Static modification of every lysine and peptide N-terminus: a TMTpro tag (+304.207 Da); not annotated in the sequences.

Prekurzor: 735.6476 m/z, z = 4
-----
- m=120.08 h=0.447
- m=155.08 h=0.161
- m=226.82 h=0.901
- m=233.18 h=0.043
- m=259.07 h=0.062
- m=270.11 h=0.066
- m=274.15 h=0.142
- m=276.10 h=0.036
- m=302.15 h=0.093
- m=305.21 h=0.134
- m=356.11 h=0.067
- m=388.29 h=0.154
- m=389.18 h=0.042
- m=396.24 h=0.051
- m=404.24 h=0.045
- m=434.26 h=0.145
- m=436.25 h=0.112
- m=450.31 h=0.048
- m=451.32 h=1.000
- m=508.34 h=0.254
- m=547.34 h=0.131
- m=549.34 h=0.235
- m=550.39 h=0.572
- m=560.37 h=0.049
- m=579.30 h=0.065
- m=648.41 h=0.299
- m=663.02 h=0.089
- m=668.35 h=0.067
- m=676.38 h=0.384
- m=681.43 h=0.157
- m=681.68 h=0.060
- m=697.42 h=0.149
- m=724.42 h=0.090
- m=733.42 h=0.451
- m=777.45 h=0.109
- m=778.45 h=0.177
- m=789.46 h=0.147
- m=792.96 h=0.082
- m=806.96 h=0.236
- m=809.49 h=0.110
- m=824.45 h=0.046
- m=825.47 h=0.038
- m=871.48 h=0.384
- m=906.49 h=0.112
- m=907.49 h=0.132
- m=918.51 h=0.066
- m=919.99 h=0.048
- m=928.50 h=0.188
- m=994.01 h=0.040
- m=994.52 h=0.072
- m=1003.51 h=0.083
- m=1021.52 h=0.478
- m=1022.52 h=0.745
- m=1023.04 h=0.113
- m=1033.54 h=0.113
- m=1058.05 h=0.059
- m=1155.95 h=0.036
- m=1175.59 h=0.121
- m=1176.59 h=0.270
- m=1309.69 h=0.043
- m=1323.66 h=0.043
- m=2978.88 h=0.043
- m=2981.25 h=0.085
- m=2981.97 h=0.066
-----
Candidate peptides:
1. EIELEDKFENMGAQM(+15.99)VK (confidence 0.75)
2. EIELEDKFENM(+15.99)GAQMVK (confidence 0.25)
Labelled peaks under the best match:
| m/z | ion |
|---|---|
| 451.32 | y1 |
| 550.39 | y2 |
| 697.42 | y3 |
| 825.47 | y4 |
| 434.26 | b1 |
| 547.34 | b2 |
| 676.38 | b3 |
| 789.46 | b4 |
| 918.51 | b5 |
| 1033.54 | b6 |
| 733.42 | b7 2+ |
| 806.96 | b8 2+ |
| 871.48 | b9 2+ |
| 928.50 | b10 2+ |
| 994.01 | b11 2+ |
| 1022.52 | b12 2+ |
| 1058.05 | b13 2+ |
| 724.42 | b7-H2O 2+ |
| 919.99 | b10-NH3 2+ |
| 276.10 | int QM(+15.99) |
| 824.45 | int EDKF |
| 120.08 | imm. F |
| 305.21 | whole tag |

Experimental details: Peptides were produced with trypsin as the protease. For these measurements the instrument was Orbitrap Fusion Lumos.